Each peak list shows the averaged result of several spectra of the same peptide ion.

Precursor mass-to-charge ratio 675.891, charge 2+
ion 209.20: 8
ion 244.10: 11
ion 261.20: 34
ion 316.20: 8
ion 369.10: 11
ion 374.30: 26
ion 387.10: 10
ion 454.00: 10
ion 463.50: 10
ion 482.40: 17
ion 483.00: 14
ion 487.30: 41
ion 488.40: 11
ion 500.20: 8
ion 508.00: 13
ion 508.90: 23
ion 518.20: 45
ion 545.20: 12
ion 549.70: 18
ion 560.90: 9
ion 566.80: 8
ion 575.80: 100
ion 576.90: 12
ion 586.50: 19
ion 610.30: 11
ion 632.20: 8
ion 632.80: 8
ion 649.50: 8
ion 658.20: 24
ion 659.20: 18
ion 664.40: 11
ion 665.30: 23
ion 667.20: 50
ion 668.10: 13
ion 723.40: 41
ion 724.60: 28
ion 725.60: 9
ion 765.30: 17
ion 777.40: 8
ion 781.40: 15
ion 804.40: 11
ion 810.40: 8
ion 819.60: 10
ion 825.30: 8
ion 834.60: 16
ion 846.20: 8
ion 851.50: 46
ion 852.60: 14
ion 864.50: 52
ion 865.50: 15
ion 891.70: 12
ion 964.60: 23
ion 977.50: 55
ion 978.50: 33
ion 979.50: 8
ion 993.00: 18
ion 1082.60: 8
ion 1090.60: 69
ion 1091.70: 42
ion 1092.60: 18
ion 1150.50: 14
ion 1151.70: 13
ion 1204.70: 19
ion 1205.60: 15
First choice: SIDALQHVLINK
P(correct): 99%
Calculated mass: 1349.7667 Da; Intensity explained: 65%; Bond coverage: 11 of 11; Protein match: Regulatory protein AsnC (asnC, P0ACI6); Residues: 115-126; Taxon: Escherichia coli; Order not fixed by the main ion series: none
Matched peaks:
261.20,y2
374.30,y3
487.30,y4
586.50,y5
723.40,y6
851.50,y7
964.60,y8
483.00,y8^2
518.20,y9^2
575.80,y10^2
632.80,y11^2
316.20,b3
387.10,b4
500.20,b5
765.30,b7
864.50,b8
977.50,b9
1090.60,b10
1204.70,b11
244.10,y2-NH3
369.10,b4-H2O
610.30,b6-H2O
667.20,parent-H2O^2
488.40,y4 13C
852.60,y7 13C
865.50,b8 13C
978.50,b9 13C
1091.70,b10 13C
1205.60,b11 13C

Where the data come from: This one is from Escherichia coli. Acquired with CID fragmentation. Low-resolution MS/MS; allow 0.5 m/z on fragment masses.